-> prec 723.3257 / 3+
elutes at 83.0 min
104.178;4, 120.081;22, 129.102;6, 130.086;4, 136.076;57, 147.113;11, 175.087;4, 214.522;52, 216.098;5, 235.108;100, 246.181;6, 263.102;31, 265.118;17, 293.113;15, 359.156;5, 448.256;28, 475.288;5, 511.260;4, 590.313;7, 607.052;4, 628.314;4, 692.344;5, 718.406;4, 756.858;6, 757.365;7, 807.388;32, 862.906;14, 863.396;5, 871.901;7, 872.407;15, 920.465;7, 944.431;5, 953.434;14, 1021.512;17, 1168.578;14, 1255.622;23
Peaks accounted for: y(1) +K 147.11, y(2) +V 246.18, y(4) +QT 475.29, y(5) +D 590.31, y(6) +K 718.41, y(8) +SD 920.47, y(9) +T 1021.51, y(9)^2 511.26, y(10) +F 1168.58, y(11) +S 1255.62, y(11)^2 628.31, y(12)^2 +Q 692.34, y(13)^2 +E 756.86, y(14)^2 +T 807.39, y(15)^2 +E 871.90, y(16)^2 +Y 953.43, b(2) +DF 263.10, y(1)-H2O 129.10, y(1)-NH3 130.09, y(15)-H2O^2 862.91, y(15)-NH3^2 863.40, y(16)-H2O^2 944.43, a(2) 235.11, internal QS 216.10, internal YE-CO 265.12, internal YE 293.11, internal TEQ 359.16, imm. F 120.08, imm. Y 136.08, y(13)^2 isotope 757.37
Assignment: DFYETEQSFTSDKDQTVK
Chance of being right: 99%
Not ruled out: -
Modified residues: none
Formula: C94H138N22O37
Monoisotopic mass: 2166.9593 Da
Explained intensity: 81%
Cleavages seen: 14 of 17
Source protein: Isocitrate dehydrogenase [NADP] (NAMH_1235, B9L5J0)
Protein positions: 180-197
Order taken from the database: D1-F2, S11-D12, Q15-T16

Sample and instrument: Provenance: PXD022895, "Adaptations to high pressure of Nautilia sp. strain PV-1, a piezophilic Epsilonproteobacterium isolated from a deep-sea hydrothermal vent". The sample was prepared from Nautilia sp. PV-1. Conditions of this sample: strain: PV-1; material: cells; genome: NZ_CP026530. The proteins underwent trypsin digestion. Analysis was carried out on Q Exactive HF.